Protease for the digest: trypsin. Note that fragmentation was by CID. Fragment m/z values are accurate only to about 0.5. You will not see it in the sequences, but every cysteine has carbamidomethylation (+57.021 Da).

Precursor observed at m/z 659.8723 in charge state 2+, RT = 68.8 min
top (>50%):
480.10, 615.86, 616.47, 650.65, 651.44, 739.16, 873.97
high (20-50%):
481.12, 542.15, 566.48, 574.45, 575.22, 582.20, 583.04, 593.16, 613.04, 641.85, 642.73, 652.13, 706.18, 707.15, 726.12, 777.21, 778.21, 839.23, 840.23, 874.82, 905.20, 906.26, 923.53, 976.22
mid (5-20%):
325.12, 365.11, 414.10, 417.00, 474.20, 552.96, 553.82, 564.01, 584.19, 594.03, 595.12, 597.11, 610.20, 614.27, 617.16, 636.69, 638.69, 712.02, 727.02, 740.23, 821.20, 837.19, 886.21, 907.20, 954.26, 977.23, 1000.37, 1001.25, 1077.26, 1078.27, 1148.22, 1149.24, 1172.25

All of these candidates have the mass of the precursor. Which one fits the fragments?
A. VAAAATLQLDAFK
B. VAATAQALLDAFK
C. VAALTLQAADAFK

Option B.

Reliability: high, 99%
Fragment annotation: {"365.11": "y3", "480.10": "y4", "593.16": "y5", "706.18": "y6", "777.21": "y7", "905.20": "y8", "976.22": "y9", "1077.26": "y10", "610.20": "y12^2", "414.10": "b5", "542.15": "b6", "613.04": "b7", "726.12": "b8", "839.23": "b9", "954.26": "b10", "1172.25": "b12", "325.12": "b4-18", "821.20": "b9-18", "650.65": "parent-18^2", "481.12": "y4 M+1", "594.03": "y5 M+1", "707.15": "y6 M+1", "727.02": "b8 M+1", "778.21": "y7 M+1", "840.23": "b9 M+1", "906.26": "y8 M+1", "977.23": "y9 M+1", "1078.27": "y10 M+1"}